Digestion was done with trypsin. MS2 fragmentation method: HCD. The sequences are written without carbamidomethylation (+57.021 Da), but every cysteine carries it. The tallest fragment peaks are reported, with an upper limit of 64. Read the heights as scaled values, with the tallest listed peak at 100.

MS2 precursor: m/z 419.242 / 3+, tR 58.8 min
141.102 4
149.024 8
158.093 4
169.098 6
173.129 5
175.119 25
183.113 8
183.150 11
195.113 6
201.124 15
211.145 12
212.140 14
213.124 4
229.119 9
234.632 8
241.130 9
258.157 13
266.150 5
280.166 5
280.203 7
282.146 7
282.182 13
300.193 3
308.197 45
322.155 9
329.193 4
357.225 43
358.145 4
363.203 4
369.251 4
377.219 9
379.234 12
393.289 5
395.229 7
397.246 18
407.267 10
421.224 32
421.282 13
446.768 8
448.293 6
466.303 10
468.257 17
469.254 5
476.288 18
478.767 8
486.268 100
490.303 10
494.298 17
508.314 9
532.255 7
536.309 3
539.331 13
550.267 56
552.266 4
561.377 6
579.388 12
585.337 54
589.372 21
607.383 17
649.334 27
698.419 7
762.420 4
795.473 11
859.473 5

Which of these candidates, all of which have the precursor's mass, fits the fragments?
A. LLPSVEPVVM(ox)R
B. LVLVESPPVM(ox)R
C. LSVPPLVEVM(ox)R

C, namely LSVPPLVEVM(ox)R. Count the b and y ions that match: 3 for A, 3 for B and 13 for C.

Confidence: very high, 99%
Ion assignments: 486.268: y4-CH4SO; 550.267: y4; 585.337: y5-CH4SO; 308.197: internal-PPL; 357.225: y3-CH4SO; 421.224: y3; 649.334: y5; 175.119: y1; 589.372: b6-H2O; 476.288: b5-H2O; 397.246: b4; 607.383: b6; 494.298: b5; 201.124: b2; 258.157: y2-CH4SO; 282.182: b3-H2O; 379.234: b4-H2O; 579.388: a6; 795.473: y7-CH4SO; 407.267: internal-VPPL; 466.303: a5; 322.155: y2; 183.113: b2-H2O; 478.767: y8^2; 446.768: y8-CH4SO^2; 532.255: y4-H2O; 698.419: y6-CH4SO; 173.129: a2; 859.473: y7; 158.093: y1-NH3; 369.251: a4; 762.420: y6; 300.193: b3; 536.309: internal-PPLVE